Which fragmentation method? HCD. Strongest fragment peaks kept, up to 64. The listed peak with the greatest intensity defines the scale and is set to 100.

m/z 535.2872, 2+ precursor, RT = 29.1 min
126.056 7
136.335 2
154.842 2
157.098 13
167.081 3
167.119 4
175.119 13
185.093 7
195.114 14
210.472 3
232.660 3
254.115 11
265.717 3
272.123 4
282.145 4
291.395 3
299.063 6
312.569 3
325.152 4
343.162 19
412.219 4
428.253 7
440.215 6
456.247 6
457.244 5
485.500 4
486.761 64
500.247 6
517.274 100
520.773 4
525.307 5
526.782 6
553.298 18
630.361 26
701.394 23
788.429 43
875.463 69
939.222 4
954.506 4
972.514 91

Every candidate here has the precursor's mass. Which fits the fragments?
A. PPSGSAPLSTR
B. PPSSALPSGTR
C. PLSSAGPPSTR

Choose B, PPSSALPSGTR.

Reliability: almost certain
Fragment ions: 175.12 [y(1)] | 517.27 [y(5)] | 630.36 [y(6)] | 701.39 [y(7)] | 788.43 [y(8)] | 875.46 [y(9)] | 972.51 [y(10)] | 486.76 [y(10) 2+] | 195.11 [b(2)] | 282.15 [b(3)] | 440.22 [b(5)] | 553.30 [b(6)] | 500.25 [y(5)-NH3] | 954.51 [y(10)-H2O] | 167.12 [a(2)] | 412.22 [a(5)] | 525.31 [a(6)] | 157.10 [internal PS-CO] | 167.08 [internal PS-H2O] | 185.09 [internal PS] | 254.12 [internal PSS-H2O] | 272.12 [internal PSS] | 343.16 [internal PSSA] | 456.25 [internal PSSAL]